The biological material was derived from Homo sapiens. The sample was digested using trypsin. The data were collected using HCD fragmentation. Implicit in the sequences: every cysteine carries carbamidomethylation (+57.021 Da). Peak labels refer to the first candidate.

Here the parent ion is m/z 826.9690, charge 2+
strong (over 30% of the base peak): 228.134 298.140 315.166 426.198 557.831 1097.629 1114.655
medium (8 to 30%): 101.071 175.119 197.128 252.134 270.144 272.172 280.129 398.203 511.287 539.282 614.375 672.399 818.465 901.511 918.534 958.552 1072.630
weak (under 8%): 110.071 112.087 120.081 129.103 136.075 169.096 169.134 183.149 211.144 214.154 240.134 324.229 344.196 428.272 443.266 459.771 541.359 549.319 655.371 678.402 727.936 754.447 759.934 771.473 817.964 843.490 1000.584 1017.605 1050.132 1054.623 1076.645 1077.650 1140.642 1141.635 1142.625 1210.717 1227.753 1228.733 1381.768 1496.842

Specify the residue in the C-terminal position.
Arginine (R)

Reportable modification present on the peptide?
Affirmative: cyclisation to pyroglutamate on the N-terminus.

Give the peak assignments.
426.198 → b4
1114.655 → y9
557.831 → y9++
1097.629 → y9-NH3
315.166 → SVQ internal
298.140 → b3
228.134 → VQ internal
280.129 → b3-H2O
539.282 → b5
272.172 → y2
101.071 → imm(Q)
398.203 → a4
918.534 → y7
511.287 → a5
614.375 → y10++
175.119 → y1
672.399 → y5
270.144 → a3
901.511 → y7-NH3
197.128 → PV internal
655.371 → y5-NH3
344.196 → PVF internal
120.081 → imm(F)
169.134 → PV-CO internal
549.319 → y9-NH3++
459.771 → y7++
678.402 → y11++
211.144 → IP internal
183.149 → IP-CO internal
443.266 → PVFV internal
1381.768 → b12
428.272 → y3
817.964 → p-H2O++
541.359 → y4
112.087 → imm(R-NH3)
1017.605 → y8
1210.717 → y10-NH3
1000.584 → y8-NH3
727.936 → y12++

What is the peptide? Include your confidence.
(pyro)-QSVQIPVFVMIRPR
Chance of being right: 99%

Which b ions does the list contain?
b3, b4, b5 and b12.

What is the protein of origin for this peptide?
Copper homeostasis protein cutC homolog (CUTC, Q9NTM9), residues 72 to 85.